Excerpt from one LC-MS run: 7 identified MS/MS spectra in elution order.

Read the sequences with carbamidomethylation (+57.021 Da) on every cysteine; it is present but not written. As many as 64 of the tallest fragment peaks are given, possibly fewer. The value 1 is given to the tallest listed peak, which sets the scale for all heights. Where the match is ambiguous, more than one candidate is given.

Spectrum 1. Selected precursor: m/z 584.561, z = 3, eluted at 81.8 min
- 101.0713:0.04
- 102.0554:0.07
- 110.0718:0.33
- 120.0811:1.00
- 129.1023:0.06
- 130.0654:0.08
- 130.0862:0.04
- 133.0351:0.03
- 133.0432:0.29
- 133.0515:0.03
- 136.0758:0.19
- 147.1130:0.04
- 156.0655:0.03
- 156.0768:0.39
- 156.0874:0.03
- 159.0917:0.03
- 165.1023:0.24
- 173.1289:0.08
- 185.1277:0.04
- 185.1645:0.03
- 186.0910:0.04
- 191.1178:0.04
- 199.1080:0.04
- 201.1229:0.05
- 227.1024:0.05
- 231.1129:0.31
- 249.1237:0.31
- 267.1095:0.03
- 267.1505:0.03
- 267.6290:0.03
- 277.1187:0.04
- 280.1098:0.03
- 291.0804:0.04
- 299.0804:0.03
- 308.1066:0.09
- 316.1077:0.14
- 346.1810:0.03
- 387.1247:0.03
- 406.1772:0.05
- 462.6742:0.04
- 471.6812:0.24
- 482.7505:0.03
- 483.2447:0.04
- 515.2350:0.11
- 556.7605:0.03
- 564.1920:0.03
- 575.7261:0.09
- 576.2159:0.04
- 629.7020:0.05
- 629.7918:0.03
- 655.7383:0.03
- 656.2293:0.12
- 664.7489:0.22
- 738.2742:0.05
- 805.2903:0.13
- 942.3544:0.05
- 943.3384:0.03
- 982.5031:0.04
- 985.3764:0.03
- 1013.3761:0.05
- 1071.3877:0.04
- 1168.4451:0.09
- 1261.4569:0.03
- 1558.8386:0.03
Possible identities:
1. EFFCPEHSECICH 0.99
Ions assigned: a1 at 102.0554, imm(H) at 110.0718, imm(F) at 120.0811, imm(C(cam)) at 133.0432, y1 at 156.0768, int(PE-CO) at 199.1080, int(PE) at 227.1024, a2 at 249.1237, int(EH) at 267.1095, b2 at 277.1187, int(FC-CO) at 280.1098, int(FC) at 308.1066, y2 at 316.1077, b3-H2O at 406.1772, y7-H2O 2+ at 462.6742, y7 2+ at 471.6812, y9-H2O 2+ at 575.7261, y10-H2O 2+ at 655.7383, y10 2+ at 664.7489, y11 2+ at 738.2742, y6 at 805.2903, y7 at 942.3544, y8 at 1071.3877, y9 at 1168.4451

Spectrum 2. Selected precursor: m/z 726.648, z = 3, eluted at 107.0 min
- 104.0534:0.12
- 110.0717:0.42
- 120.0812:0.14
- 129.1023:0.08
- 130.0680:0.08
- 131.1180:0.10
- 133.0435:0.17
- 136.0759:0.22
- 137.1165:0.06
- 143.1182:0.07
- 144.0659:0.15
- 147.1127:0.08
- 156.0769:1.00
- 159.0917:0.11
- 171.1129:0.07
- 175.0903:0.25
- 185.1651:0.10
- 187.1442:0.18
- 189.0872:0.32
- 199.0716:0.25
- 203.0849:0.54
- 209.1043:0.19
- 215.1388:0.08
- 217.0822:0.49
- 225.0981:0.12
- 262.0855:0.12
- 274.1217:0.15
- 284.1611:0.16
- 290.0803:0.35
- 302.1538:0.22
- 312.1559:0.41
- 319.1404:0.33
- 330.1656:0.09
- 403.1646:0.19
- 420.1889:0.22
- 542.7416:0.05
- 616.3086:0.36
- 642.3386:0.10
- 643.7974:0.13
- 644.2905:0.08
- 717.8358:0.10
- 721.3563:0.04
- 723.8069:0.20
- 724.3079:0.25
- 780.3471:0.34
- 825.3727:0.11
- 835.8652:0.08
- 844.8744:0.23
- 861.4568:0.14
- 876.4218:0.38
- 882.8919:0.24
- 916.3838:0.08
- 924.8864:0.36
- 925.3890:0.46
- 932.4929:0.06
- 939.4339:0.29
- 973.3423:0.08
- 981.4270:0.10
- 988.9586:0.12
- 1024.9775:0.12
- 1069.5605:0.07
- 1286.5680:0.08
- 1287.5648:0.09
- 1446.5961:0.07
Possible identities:
1. DTICELCGESHPYPVTYH 0.99
Ions assigned: imm(H) at 110.0717, imm(C(cam)) at 133.0435, imm(Y) at 136.0759, y1 at 156.0769, int(TI-CO) at 187.1442, a2 at 189.0872, b2-H2O at 199.0716, int(TI) at 215.1388, b2 at 217.0822, int(SH) at 225.0981, int(CE-CO) at 262.0855, int(IC) at 274.1217, int(CE) at 290.0803, b3-H2O at 312.1559, y2 at 319.1404, b3 at 330.1656, int(ICE) at 403.1646, y3 at 420.1889, y5 at 616.3086, y11 2+ at 643.7974, int(PYPVTY) at 721.3563, y12 2+ at 723.8069, y12 2+ isotope at 724.3079, y13 2+ at 780.3471, y14-H2O 2+ at 835.8652, y14 2+ at 844.8744, y7 at 876.4218, y15 2+ at 924.8864, y15 2+ isotope at 925.3890, y16 2+ at 981.4270, y11 at 1286.5680, y11 isotope at 1287.5648, y12 at 1446.5961

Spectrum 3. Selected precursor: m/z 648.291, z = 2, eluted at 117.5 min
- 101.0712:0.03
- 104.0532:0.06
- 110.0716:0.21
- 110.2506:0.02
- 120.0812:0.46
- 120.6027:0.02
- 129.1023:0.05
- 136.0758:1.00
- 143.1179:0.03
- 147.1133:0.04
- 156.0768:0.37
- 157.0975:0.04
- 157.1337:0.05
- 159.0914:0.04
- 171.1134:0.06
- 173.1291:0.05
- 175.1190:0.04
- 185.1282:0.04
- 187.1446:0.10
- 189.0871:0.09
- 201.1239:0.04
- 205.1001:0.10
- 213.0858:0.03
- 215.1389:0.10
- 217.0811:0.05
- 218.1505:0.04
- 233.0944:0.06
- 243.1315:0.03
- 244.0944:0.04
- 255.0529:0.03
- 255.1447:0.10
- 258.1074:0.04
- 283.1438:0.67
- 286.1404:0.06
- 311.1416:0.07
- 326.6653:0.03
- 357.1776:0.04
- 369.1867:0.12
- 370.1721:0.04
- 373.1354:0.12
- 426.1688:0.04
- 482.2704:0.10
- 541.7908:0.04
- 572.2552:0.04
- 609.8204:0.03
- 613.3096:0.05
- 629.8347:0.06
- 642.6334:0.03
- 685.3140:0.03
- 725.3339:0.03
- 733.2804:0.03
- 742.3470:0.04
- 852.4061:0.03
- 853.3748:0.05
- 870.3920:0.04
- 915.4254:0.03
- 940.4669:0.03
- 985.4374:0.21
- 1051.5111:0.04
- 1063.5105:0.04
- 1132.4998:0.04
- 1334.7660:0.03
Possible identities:
1. YFDQEMLNVH 0.99
Ions assigned: imm(Q) at 101.0712, imm(M) at 104.0532, imm(H) at 110.0716, imm(F) at 120.0812, imm(Y) at 136.0758, y1 at 156.0768, y2 at 255.1447, int(QE) at 258.1074, a2 at 283.1438, b2 at 311.1416, y3 at 369.1867, int(DQE) at 373.1354, b3 at 426.1688, y4 at 482.2704, y5 at 613.3096, y6-NH3 at 725.3339, y6 at 742.3470, y7-H2O at 852.4061, y7-NH3 at 853.3748, y8 at 985.4374, y9 at 1132.4998

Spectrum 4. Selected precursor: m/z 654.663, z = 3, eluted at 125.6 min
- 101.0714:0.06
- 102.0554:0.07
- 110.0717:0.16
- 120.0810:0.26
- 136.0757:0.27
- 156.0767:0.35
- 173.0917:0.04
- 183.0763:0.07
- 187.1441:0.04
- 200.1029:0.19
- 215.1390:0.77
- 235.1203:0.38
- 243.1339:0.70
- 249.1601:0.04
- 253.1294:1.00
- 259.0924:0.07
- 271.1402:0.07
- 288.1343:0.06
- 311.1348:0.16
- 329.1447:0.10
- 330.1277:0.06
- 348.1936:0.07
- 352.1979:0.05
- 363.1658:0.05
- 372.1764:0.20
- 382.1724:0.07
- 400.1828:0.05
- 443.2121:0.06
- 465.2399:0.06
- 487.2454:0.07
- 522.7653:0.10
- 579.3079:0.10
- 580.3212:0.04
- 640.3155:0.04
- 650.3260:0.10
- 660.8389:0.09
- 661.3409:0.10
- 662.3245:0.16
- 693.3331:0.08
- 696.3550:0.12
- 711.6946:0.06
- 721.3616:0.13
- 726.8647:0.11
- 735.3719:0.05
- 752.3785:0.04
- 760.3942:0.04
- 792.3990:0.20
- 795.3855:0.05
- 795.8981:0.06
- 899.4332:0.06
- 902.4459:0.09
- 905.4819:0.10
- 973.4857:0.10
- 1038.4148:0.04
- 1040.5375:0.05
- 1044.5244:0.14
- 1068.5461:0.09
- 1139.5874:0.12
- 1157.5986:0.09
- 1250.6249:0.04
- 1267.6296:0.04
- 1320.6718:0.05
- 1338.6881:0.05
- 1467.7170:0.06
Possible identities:
1. LEEAQAYLAAGQHDLVPH 0.99
Ions assigned: imm(Q) at 101.0714, imm(E) at 102.0554, imm(H) at 110.0717, imm(Y) at 136.0757, y1 at 156.0767, int(AQ) at 200.1029, a2 at 215.1390, y2-H2O at 235.1203, b2 at 243.1339, y2 at 253.1294, int(EE) at 259.0924, int(AQA) at 271.1402, int(EAQ-H2O) at 311.1348, int(EAQ) at 329.1447, int(EEA) at 330.1277, int(AYL) at 348.1936, y3 at 352.1979, int(QAY) at 363.1658, b3 at 372.1764, int(EAQA) at 400.1828, b4 at 443.2121, y9 2+ at 487.2454, y10 2+ at 522.7653, y11 2+ at 579.3079, y12 2+ at 660.8389, y12 2+ isotope at 661.3409, y13 2+ at 696.3550, y14 2+ at 760.3942, y15 2+ at 795.8981, y8 at 902.4459, y9 at 973.4857, y10 at 1044.5244, y11-H2O at 1139.5874, y11 at 1157.5986, y12 at 1320.6718

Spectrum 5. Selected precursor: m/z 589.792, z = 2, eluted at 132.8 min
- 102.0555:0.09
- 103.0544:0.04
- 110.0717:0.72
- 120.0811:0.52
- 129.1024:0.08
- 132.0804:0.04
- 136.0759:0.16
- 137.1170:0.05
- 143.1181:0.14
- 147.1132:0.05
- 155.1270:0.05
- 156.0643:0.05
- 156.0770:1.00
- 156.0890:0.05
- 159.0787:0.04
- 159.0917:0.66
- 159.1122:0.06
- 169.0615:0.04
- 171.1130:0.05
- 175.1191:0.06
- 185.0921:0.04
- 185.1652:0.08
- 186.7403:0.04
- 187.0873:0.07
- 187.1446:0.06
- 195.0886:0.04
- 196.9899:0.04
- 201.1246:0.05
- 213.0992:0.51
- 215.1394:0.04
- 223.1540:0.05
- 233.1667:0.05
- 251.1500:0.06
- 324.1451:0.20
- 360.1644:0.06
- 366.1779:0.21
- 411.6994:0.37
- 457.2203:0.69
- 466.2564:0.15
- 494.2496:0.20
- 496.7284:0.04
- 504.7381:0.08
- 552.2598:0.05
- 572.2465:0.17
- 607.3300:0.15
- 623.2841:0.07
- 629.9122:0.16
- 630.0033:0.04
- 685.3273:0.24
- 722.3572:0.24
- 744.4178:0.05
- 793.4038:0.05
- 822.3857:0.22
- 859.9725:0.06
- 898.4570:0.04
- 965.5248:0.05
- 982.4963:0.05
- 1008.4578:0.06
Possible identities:
1. VAWHIDPFGH 0.99
Ions assigned: imm(H) at 110.0717, imm(F) at 120.0811, a2 at 143.1181, y1 at 156.0770, imm(W) at 159.0917, b2 at 171.1130, y2-H2O at 195.0886, y2 at 213.0992, int(HI-CO) at 223.1540, int(HI) at 251.1500, int(WH) at 324.1451, y3 at 360.1644, int(HID) at 366.1779, y7 2+ at 411.6994, y4 at 457.2203, a4 at 466.2564, b4 at 494.2496, y8 2+ at 504.7381, int(WHID) at 552.2598, y5 at 572.2465, b5 at 607.3300, y6 at 685.3273, b6 at 722.3572, y7 at 822.3857, y8 at 1008.4578

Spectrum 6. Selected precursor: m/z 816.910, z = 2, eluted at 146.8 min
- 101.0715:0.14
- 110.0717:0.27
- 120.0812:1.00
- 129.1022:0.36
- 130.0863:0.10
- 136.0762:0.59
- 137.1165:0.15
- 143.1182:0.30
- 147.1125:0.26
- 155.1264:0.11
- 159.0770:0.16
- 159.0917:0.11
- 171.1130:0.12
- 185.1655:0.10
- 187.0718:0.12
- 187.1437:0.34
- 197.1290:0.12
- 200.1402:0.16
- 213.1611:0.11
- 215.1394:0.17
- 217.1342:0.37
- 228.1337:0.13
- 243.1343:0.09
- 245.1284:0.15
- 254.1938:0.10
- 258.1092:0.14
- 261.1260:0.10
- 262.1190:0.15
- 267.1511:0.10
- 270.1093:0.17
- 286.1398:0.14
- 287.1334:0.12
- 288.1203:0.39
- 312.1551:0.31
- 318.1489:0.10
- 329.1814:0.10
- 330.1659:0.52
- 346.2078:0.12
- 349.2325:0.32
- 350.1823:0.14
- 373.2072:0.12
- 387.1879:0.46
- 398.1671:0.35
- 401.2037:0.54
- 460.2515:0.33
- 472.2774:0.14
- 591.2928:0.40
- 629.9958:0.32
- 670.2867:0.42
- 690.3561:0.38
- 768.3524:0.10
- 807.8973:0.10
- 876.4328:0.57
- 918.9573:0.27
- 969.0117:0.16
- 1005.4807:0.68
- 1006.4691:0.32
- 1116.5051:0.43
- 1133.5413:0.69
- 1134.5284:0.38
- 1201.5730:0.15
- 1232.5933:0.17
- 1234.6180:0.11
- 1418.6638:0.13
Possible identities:
1. ITDAVQEWVMNQAK 0.99
Ions assigned: imm(Q) at 101.0715, y1-H2O at 129.1022, y1-NH3 at 130.0863, int(AV-CO) at 143.1182, y1 at 147.1125, int(DA-CO) at 159.0770, imm(W) at 159.0917, int(AV) at 171.1130, int(DA) at 187.0718, a2 at 187.1437, b2-H2O at 197.1290, y2-H2O at 200.1402, b2 at 215.1394, int(VQ) at 228.1337, int(QE) at 258.1092, int(TDA-H2O) at 270.1093, int(DAV) at 286.1398, int(TDA) at 288.1203, b3-H2O at 312.1551, y3-NH3 at 329.1814, b3 at 330.1659, y3 at 346.2078, a4 at 373.2072, int(TDAV) at 387.1879, b4 at 401.2037, y4 at 460.2515, y5 at 591.2928, y6 at 690.3561, p-H2O 2+ at 807.8973, y7 at 876.4328, y8 at 1005.4807, y9-NH3 at 1116.5051, y9 at 1133.5413, y10 at 1232.5933, y12 at 1418.6638

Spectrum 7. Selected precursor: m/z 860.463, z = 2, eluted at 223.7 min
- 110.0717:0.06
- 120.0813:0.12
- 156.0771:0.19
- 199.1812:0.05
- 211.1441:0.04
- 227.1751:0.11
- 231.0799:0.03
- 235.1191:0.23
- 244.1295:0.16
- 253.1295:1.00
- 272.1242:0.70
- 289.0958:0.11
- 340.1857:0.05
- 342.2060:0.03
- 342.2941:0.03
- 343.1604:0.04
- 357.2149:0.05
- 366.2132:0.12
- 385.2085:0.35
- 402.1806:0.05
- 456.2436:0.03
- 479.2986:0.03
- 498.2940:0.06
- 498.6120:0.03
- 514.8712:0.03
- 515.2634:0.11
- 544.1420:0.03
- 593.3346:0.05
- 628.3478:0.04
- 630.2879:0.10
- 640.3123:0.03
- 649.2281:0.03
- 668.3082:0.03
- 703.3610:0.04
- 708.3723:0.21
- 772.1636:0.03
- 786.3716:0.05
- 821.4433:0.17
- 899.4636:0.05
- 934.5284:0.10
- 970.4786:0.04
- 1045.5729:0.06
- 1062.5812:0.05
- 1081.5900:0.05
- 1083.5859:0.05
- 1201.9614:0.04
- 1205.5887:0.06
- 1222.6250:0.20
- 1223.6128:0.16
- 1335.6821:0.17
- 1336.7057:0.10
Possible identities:
1. DGVLLCQLLN(deam)NLLPH 0.90
2. DGVLLCQLLNN(deam)LLPH 0.10
Ions assigned under the best match: imm(H) at 110.0717, y1 at 156.0771, int(LL-CO) at 199.1812, int(LP) at 211.1441, int(LL) at 227.1751, y2-H2O at 235.1191, a3 at 244.1295, y2 at 253.1295, b3 at 272.1242, int(CQ) at 289.0958, int(LN(deam)N) at 343.1604, a4 at 357.2149, y3 at 366.2132, b4 at 385.2085, int(LCQ) at 402.1806, int(LLN(deam)N) at 456.2436, y4 at 479.2986, b5 at 498.2940, int(LLCQ) at 515.2634, y5 at 593.3346, b6-H2O at 640.3123, y6 at 708.3723, b7 at 786.3716, y7 at 821.4433, b8 at 899.4636, y8 at 934.5284, y9-NH3 at 1045.5729, y9 at 1062.5812, y10-NH3 at 1205.5887, y10 at 1222.6250, b11-H2O at 1223.6128, b12-H2O at 1336.7057

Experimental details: The biological material was derived from Homo sapiens. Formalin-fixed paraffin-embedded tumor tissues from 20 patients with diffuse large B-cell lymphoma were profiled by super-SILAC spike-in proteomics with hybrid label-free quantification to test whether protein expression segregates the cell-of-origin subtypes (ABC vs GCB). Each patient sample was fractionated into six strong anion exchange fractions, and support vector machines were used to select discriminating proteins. Sample conditions: material: formalin-fixed paraffin-embedded tumor tissue; clinical group: diffuse large B-cell lymphoma; mixed: patient tumor and super-SILAC cell line standard; extract: tryptic peptides, strong anion exchange fractionation. Ion dissociation was performed by HCD.